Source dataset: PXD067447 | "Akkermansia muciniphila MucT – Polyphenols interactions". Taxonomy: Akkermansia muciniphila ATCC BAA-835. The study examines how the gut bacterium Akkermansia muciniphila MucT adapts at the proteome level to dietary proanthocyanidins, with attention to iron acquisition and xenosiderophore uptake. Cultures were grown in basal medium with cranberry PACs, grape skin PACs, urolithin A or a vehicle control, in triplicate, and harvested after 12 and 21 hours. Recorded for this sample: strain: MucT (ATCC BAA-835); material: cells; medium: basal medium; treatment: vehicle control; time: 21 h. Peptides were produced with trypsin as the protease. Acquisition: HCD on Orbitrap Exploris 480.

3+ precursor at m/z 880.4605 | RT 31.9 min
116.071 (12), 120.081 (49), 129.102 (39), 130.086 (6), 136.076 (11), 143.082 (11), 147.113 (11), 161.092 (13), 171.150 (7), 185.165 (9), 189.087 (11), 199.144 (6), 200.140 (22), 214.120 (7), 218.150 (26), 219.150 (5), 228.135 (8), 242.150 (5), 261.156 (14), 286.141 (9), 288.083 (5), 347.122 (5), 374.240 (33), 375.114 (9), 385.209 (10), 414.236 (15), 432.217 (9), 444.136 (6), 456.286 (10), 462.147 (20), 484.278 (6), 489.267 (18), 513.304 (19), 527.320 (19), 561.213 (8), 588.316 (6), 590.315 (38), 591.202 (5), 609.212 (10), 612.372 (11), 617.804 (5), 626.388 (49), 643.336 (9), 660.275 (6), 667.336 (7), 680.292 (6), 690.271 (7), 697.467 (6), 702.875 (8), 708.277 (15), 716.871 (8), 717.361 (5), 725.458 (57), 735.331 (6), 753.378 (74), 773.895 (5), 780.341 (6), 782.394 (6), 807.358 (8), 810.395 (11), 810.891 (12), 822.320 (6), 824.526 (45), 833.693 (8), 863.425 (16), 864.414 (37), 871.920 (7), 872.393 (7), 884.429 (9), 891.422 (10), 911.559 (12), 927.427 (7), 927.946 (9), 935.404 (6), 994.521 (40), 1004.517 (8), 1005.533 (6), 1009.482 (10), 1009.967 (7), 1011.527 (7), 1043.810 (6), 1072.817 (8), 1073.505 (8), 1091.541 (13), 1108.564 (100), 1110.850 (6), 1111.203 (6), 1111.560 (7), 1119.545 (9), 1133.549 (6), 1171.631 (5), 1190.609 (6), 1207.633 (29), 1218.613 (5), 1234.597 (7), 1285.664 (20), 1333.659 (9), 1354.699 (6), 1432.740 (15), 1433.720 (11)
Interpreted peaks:
y1 +K: 147.113
y2 +A: 218.150
y4 +GV: 374.240
y5 +D: 489.267
y6 +T: 590.315
y7 +Y: 753.378
y9 +IQ: 994.521
y10 +N: 1108.564
y11 +V: 1207.633
y12 +F: 1354.699
b4: 456.286
b5 +A: 527.320
b6 +V: 626.388
b7 +V: 725.458
b8 +V: 824.526
b9 +S: 911.559
b13: 1285.664
b13(2+): 643.336
b14 +F: 1432.740
b14(2+): 716.871
y1-H2O: 129.102
y1-NH3: 130.086
y2-H2O: 200.140
y8-H2O: 863.425
y8-NH3: 864.414
y8-H2O(2+): 432.217
y10-NH3: 1091.541
y11-NH3: 1190.609
a2: 185.165
int VV-CO: 171.150
int VV: 199.144
int VN: 214.120
int NI: 228.135
int IQ: 242.150
int DAV: 286.141
int GDD: 288.083
int SSGD: 347.122
int SGDD: 375.114
int DAVV: 385.209
int KDAV: 414.236
F immonium: 120.081
Y immonium: 136.076
Putative peptide: VLKDAVVVSSGDDFVNIQYTDGVAK, near certain, 99%
Theoretical neutral mass: 2638.3490 Da
Precursor error: +4.0 ppm
Protein: Uncharacterized protein (Amuc_1426, B2UKX5)
Order not fixed by the main ion series: V1-D4, S10-D13, I17-Q18, G22-V23